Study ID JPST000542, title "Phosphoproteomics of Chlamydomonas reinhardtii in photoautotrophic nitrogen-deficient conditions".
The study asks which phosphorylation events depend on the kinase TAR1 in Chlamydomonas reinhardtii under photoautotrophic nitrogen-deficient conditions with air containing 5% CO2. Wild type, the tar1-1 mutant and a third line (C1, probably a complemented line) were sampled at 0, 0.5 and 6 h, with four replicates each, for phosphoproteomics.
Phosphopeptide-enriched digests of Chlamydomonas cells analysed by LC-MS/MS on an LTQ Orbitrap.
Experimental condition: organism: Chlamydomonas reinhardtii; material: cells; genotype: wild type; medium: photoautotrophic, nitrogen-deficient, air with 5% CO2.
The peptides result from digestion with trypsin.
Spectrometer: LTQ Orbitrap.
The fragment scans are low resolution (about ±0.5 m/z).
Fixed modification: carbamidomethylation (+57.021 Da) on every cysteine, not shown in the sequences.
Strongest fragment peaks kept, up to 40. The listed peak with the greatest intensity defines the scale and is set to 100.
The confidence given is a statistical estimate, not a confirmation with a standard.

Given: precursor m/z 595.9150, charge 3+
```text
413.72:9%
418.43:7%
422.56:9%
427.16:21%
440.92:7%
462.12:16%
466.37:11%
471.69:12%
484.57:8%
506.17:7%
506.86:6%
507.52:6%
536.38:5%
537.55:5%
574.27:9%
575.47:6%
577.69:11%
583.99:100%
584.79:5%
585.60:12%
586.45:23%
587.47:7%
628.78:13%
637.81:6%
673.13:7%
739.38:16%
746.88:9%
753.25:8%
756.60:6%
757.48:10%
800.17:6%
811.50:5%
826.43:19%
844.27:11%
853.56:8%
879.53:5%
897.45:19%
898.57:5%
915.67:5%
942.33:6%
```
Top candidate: TGSS(+79.97)DANSAASGTSAFFK
Reliability: 30%
Runners-up: TGS(+79.97)SDANSAASGTSAFFK - 30%; T(+79.97)GSSDANSAASGTSAFFK - 20%; TGSSDANS(+79.97)AASGTSAFFK - 10%
The fragments leave the site open.
Peak annotations under the best match: 422.56: b10-H3PO4++ or y8++; 427.16: b9-H2O++; 466.37: b11-H3PO4++; 471.69: b10++; 506.17: b11-H2O++; 628.78: b14-H2O++; 637.81: b14++; 673.13: b15++; 746.88: b16++; 757.48: y7; 800.17: b8; 844.27: y8; 942.33: b10